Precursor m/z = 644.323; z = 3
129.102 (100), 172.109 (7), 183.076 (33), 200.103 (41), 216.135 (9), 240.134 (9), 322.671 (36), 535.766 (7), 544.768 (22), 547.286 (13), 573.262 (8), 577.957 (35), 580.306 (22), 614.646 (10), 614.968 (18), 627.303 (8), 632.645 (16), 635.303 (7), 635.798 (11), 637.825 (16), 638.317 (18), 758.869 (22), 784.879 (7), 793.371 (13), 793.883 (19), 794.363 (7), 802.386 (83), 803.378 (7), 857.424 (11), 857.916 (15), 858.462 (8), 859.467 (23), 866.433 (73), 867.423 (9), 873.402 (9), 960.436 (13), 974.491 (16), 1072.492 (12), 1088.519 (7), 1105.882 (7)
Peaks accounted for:
547.286	y5
322.671	y6 2+
859.467	y8
974.491	y9
580.306	y11 2+
637.825	y12 2+
758.869	y14 2+
802.386	y15 2+
866.433	y16 2+
577.957	y16 3+
200.103	b2
1072.492	b10
627.303	y6-NH3
857.424	y16-H2O 2+
857.916	y16-NH3 2+
183.076	b2-NH3
635.798	b12-NH3 2+
172.109	a2
638.317	precursor-H2O 3+
216.135	internal-KS
Interpretation: AQKSNQN(+0.98)GKDSKPSSTPR
P(correct): 95%
Modified residues: deamidation on N7
Elemental formula: C77H131N27O31
Calculated monoisotopic mass: 1929.9504 Da
Cleavages seen: 9 of 17
Protein: Nucleophosmin (NPM1, P06748)
Position in protein: 204-221
Precursor neutral mass: 1929.947 Da
Residues whose order the peaks leave open: A1-Q2, N5-Q6, G8-K9, S11-K12, S14-R18

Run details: Source organism: Homo sapiens. Fragmented using HCD.